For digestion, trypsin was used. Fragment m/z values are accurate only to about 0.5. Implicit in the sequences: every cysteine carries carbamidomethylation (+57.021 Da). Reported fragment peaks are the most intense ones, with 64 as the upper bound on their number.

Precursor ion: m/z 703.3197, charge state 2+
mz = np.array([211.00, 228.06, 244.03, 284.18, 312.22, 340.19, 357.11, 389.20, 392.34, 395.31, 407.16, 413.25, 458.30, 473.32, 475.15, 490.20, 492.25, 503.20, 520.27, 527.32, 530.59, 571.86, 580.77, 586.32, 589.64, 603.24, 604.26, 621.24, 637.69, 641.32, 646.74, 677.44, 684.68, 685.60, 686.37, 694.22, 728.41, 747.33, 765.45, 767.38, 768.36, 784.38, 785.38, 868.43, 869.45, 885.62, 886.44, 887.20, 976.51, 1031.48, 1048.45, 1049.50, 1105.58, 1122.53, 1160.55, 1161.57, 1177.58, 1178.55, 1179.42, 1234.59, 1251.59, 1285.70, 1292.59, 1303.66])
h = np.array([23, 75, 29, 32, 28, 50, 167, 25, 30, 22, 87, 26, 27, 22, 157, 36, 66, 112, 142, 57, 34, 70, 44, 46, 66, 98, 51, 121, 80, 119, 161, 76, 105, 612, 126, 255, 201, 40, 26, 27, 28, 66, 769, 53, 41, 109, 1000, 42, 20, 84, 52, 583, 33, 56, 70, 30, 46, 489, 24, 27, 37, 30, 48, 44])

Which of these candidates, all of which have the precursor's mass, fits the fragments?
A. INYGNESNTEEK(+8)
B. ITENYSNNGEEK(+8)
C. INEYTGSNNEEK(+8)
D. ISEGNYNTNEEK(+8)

The answer is INEYTGSNNEEK(+8), option C.

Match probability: 99%
Explained peaks: 284.18 -> y2, 413.25 -> y3, 527.32 -> y4, 641.32 -> y5, 728.41 -> y6, 785.38 -> y7, 886.44 -> y8, 1049.50 -> y9, 1178.55 -> y10, 1292.59 -> y11, 646.74 -> y11++, 228.06 -> b2, 357.11 -> b3, 520.27 -> b4, 621.24 -> b5, 765.45 -> b7, 1122.53 -> b10, 1251.59 -> b11, 395.31 -> y3-H2O, 767.38 -> y7-H2O, 768.36 -> y7-NH3, 868.43 -> y8-H2O, 1031.48 -> y9-H2O, 1160.55 -> y10-H2O, 340.19 -> b3-NH3, 503.20 -> b4-NH3, 603.24 -> b5-H2O, 747.33 -> b7-H2O, 976.51 -> b9-NH3, 1105.58 -> b10-NH3, 1234.59 -> b11-NH3, 492.25 -> a4, 694.22 -> precursor-H2O++, 1179.42 -> y10 13C